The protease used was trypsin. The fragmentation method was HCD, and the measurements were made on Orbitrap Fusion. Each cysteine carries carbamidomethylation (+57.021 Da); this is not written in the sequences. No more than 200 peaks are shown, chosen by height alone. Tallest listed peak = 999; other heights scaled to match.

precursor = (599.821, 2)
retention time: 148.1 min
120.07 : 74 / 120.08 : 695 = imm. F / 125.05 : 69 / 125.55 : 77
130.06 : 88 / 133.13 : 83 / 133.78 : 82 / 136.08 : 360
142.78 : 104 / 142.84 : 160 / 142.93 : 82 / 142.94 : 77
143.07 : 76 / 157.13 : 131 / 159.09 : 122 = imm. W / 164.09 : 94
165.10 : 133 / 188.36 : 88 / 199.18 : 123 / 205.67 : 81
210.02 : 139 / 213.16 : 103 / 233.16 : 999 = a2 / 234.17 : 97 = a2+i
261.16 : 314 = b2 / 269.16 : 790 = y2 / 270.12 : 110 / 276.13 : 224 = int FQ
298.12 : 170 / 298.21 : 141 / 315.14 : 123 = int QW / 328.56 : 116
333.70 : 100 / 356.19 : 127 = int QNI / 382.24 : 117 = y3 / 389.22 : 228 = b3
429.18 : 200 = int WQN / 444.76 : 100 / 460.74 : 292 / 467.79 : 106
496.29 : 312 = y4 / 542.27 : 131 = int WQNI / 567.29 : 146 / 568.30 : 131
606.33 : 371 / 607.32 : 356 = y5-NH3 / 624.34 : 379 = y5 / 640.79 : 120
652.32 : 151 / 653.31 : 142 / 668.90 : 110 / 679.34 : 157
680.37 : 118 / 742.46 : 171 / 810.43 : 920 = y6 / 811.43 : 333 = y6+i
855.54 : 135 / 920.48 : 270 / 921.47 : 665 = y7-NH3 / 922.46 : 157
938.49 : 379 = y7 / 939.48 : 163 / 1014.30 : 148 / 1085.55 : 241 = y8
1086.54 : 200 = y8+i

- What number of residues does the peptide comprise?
  9 residues long.

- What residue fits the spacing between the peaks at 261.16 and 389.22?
  Spacing 128.06 -> glutamine (Q), residue mass 128.06.

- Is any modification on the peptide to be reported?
  No.

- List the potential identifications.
  IFQWQNIHL, 0.99

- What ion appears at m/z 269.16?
  The ion y2 accounts for m/z 269.16: the last 2 residues (HL), charge 1+.